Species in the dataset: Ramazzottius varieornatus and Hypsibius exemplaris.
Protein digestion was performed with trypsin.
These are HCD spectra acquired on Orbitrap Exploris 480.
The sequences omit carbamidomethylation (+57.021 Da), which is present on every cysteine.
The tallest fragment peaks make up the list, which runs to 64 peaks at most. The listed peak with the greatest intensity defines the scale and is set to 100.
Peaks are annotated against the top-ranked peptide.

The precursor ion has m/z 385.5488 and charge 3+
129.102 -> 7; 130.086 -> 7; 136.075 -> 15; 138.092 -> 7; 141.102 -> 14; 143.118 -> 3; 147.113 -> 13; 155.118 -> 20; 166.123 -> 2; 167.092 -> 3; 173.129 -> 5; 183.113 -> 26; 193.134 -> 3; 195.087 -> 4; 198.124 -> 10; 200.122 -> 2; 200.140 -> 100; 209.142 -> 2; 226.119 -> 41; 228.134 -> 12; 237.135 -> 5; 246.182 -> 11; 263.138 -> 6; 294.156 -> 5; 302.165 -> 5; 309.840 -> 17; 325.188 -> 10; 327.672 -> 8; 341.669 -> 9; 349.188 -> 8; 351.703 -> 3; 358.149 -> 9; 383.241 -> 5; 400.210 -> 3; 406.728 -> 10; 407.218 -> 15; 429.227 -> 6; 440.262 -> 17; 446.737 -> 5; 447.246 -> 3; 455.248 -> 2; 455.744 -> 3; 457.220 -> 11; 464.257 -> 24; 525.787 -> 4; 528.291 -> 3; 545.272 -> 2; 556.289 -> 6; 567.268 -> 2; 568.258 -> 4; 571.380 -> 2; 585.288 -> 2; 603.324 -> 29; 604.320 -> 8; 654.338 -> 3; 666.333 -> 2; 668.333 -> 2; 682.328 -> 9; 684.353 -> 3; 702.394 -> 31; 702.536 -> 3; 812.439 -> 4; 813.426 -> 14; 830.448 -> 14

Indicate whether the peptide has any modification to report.
Negative.

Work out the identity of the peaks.
147.113 → y1
246.182 → y2
383.241 → y3
440.262 → y4
603.324 → y5
302.165 → y5^2
702.394 → y6
351.703 → y6^2
830.448 → y7
464.257 → y8^2
309.840 → y8^3
228.134 → b2
325.188 → b3
129.102 → y1-H2O
130.086 → y1-NH3
813.426 → y7-NH3
407.218 → y7-NH3^2
455.744 → y8-NH3^2
200.140 → a2
167.092 → int. GH-CO
195.087 → int. GH
198.124 → int. PQ-CO
209.142 → int. HV-CO
226.119 → int. PQ
237.135 → int. HV
263.138 → int. VY
294.156 → int. GHV
358.149 → int. YGH
457.220 → int. VYGH
545.272 → int. PQVYG
682.328 → int. PQVYGH
136.075 → immonium Y

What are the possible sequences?
NLPQVYGHVK
ID confidence: near certain, 99%